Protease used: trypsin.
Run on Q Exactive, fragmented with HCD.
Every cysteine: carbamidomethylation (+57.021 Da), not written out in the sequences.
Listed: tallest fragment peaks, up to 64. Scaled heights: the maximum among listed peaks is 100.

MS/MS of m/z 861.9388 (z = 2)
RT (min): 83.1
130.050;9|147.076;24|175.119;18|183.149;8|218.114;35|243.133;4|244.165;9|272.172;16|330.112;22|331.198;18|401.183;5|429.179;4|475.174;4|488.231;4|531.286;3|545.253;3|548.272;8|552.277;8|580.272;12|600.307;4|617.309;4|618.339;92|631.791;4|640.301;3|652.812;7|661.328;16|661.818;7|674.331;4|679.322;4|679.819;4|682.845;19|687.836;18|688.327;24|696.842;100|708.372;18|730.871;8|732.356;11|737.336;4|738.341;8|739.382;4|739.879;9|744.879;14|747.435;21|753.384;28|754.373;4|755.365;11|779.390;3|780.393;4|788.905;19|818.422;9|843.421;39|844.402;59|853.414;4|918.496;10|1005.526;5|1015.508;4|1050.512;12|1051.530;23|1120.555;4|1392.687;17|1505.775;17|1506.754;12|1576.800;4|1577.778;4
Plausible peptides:
#1 IEEHAKPISDSNAIAQ (prob. 99%)
PTMs: none
Precursor mass error: +2.7 ppm
Backbone bonds with an ion: 10 of 15
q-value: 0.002
Observed mass: 1721.863 Da
Residues whose order the peaks leave open: I1-E2, E3-A5, P7-I8, S11-N12
Matched peaks: 130.050 y1-NH3; 147.076 y1; 218.114 y2; 243.133 b2; 331.198 y3; 552.277 b10-NH3 2+; 580.272 b5; 652.812 b12-NH3 2+; 661.328 b12 2+; 687.836 b13-H2O 2+; 688.327 b13-NH3 2+; 696.842 b13 2+; 708.372 b6; 732.356 y14-NH3 2+; 744.879 b14-NH3 2+; 753.384 b14 2+; 780.393 b15-NH3 2+; 788.905 b15 2+; 853.414 precursor-NH3 2+; 918.496 b8; 1005.526 b9; 1015.508 y10; 1120.555 b10; 1392.687 b13; 1505.775 b14; 1576.800 b15